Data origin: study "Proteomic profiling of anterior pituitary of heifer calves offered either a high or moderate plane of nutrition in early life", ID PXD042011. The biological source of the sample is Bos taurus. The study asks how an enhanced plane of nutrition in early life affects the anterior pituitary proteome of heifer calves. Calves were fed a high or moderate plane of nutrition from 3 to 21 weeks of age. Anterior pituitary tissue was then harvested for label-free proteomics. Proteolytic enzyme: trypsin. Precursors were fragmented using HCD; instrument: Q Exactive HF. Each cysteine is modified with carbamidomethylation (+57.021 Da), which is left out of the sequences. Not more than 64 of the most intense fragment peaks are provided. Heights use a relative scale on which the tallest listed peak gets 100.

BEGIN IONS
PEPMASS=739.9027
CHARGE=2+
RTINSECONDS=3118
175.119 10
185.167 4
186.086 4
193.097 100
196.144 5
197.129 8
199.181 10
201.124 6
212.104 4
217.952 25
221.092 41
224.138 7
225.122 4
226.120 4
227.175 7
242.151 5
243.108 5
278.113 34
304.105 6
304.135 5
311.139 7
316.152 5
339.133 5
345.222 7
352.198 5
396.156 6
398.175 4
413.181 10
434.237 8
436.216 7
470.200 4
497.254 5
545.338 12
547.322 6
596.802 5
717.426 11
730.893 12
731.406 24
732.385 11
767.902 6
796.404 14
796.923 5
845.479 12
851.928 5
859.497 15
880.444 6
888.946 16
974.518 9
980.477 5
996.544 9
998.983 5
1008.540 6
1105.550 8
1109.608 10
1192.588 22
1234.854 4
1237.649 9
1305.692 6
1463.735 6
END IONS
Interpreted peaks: 175.12 (y1 +R) | 434.24 (y4 +TAS) | 547.32 (y5 +L) | 717.43 (y7 +GI) | 845.48 (y8 +Q) | 1008.54 (y9 +Y) | 1109.61 (y10 +T) | 1237.65 (y11 +Q) | 242.15 (b2 +QL) | 224.14 (b2-H2O) | 225.12 (b2-NH3) | 352.20 (b3-H2O) | 730.89 (prec-H2O 2+)
Match: QLQTYQGILTASR 0.99
PTMs: none; Calculated monoisotopic mass: 1477.7889 Da; Error: +1.3 ppm; Matched intensity: 17%; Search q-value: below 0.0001; Species: Bos taurus; Neutral mass: 1477.791 Da; Residues the ladder does not order: Q1-L2, G7-I8, T10-S12
Apparently also in the isolation window: GYGYGQGAGTLSMDKGESLGIR [z=3] - 221.09 (b2) | 278.11 (b3) | 345.22 (y3) | 545.34 (y5) | 731.41 (y7) | 859.50 (y8) | 1305.69 (y12)